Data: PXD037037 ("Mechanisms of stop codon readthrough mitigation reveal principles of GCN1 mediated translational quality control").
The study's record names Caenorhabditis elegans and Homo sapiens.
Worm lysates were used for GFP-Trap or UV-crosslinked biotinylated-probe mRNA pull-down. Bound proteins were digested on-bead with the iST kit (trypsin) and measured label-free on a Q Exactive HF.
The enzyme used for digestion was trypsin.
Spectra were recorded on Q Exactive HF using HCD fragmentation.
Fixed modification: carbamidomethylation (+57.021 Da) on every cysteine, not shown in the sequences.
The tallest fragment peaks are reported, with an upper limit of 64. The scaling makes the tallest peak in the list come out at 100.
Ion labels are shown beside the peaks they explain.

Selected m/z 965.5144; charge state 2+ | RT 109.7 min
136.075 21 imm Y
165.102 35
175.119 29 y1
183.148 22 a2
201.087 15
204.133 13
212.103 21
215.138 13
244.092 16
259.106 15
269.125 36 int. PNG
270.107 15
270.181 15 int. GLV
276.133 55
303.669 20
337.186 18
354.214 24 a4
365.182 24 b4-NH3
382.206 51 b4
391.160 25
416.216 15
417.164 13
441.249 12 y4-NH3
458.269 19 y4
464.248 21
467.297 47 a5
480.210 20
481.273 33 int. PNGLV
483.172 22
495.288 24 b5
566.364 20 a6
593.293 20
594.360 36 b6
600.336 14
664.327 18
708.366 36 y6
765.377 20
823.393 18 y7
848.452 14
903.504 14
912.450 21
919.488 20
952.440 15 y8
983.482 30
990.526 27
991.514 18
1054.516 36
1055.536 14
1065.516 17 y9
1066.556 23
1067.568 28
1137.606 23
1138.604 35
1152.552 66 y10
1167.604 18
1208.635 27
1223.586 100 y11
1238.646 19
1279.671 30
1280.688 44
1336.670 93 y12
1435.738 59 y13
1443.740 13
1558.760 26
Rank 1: LPNGLVIASLEN[Deamidated]YSPVSR
Confidence: 99%
Modifications: deamidation on N12
Molecular formula: C86H140N22O28
Monoisotopic mass: 1929.0207 Da
Mass error: -3.4 ppm
Backbone bonds with an ion: 11 of 17
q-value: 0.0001
Source protein: Cytochrome b-c1 complex subunit 2, mitochondrial (UQCRC2, P22695)
Organism: Homo sapiens